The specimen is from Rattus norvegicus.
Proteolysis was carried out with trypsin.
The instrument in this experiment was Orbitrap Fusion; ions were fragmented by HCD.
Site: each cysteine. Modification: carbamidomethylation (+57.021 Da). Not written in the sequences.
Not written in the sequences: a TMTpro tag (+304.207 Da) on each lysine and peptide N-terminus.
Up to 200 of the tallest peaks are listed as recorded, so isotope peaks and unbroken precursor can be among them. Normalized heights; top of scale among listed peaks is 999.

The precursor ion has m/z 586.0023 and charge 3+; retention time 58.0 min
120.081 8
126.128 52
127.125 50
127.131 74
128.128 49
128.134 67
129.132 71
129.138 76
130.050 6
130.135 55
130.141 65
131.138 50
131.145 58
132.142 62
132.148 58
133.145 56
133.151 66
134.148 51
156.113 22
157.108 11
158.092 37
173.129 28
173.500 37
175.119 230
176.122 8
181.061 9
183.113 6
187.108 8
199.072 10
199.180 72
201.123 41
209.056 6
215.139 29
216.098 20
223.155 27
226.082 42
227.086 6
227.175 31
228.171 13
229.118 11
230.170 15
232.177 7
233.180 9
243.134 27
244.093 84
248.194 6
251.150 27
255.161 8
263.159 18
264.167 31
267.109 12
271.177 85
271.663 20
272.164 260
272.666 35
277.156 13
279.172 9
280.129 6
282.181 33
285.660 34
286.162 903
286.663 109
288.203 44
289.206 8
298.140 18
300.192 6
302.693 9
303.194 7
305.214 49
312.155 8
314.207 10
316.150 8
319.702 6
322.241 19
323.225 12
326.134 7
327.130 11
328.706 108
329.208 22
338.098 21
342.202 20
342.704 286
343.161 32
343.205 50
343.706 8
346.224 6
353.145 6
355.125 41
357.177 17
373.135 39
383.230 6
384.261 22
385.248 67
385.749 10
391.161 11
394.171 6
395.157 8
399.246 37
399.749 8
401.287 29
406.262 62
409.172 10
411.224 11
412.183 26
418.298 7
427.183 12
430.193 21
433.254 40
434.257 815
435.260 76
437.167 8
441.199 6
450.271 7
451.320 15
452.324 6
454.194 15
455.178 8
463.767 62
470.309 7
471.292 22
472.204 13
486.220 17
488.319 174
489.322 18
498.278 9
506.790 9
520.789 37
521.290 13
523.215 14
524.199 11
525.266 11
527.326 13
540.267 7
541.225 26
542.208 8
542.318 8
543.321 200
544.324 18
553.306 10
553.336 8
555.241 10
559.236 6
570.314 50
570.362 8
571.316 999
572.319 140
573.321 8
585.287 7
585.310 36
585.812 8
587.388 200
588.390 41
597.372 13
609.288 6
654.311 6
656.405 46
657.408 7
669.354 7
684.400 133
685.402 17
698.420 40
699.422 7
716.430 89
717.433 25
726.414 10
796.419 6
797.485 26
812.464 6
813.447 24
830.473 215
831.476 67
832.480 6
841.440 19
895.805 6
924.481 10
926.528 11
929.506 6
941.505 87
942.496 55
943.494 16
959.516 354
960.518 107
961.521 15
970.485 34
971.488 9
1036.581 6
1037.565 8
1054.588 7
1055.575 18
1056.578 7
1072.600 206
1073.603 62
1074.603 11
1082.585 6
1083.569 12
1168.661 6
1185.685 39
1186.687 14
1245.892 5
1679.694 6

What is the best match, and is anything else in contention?
EHLIENEVSILR
ID confidence: confident
Other possibilities: none in contention

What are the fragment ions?
175.119,y1
288.203,y2
401.287,y3
488.319,y4
716.430,y6
830.473,y7
959.516,y8
1072.600,y9
1185.685,y10
434.257,b1
571.316,b2
286.162,b2++
684.400,b3
342.704,b3++
797.485,b4
399.246,b4++
926.528,b5
463.767,b5++
520.789,b6++
157.108,y1-H2O
158.092,y1-NH3
271.177,y2-NH3
384.261,y3-NH3
470.309,y4-H2O
471.292,y4-NH3
570.362,y5-NH3
698.420,y6-H2O
812.464,y7-H2O
813.447,y7-NH3
941.505,y8-H2O
942.496,y8-NH3
1054.588,y9-H2O
1055.575,y9-NH3
1168.661,y10-NH3
553.306,b2-H2O
277.156,b2-H2O++
669.354,b9-H2O++
406.262,a1
543.321,a2
656.405,a3
173.129,int. SI-CO
183.113,int. SI-H2O
187.108,int. VS
199.180,int. LI-CO
201.123,int. SI
215.139,int. IE-CO
216.098,int. EN-CO
223.155,int. HL-CO
226.082,int. EN-H2O
227.175,int. LI
229.118,int. EV
243.134,int. IE
244.093,int. EN
251.150,int. HL
282.181,int. VSI-H2O
298.140,int. EVS-H2O
300.192,int. VSI
314.207,int. SIL
316.150,int. EVS
343.161,int. NEV
355.125,int. ENE-H2O
357.177,int. IEN
373.135,int. ENE
430.193,int. NEVS
472.204,int. ENEV
486.220,int. IENE
305.214,tag ion
126.128,reporter
127.125,reporter
127.131,reporter
128.128,reporter
128.134,reporter
129.132,reporter
129.138,reporter
130.135,reporter
130.141,reporter
131.138,reporter
131.145,reporter
132.142,reporter
132.148,reporter
133.145,reporter
133.151,reporter
134.148,reporter
176.122,y1 isotope
227.086,int. EN-H2O isotope
286.663,b2++ isotope
289.206,y2 isotope
343.205,b3++ isotope
343.706,b3++ 2nd isotope
399.749,b4++ isotope
435.260,b1 isotope
489.322,y4 isotope
521.290,b6++ isotope
544.324,a2 isotope
572.319,b2 isotope
573.321,b2 2nd isotope
657.408,a3 isotope
685.402,b3 isotope
699.422,y6-H2O isotope
717.433,y6 isotope
831.476,y7 isotope
832.480,y7 2nd isotope
943.494,y8-NH3 isotope
960.518,y8 isotope
961.521,y8 2nd isotope
1056.578,y9-NH3 isotope
1073.603,y9 isotope
1074.603,y9 2nd isotope
1186.687,y10 isotope

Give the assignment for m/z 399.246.
Ion: b4++. m/z: 399.246. Corresponds to the first 4 residues (EHLI), charge 2+.

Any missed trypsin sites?
Count: 0.

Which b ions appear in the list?
b1, b2, b3, b4, b5 and b6.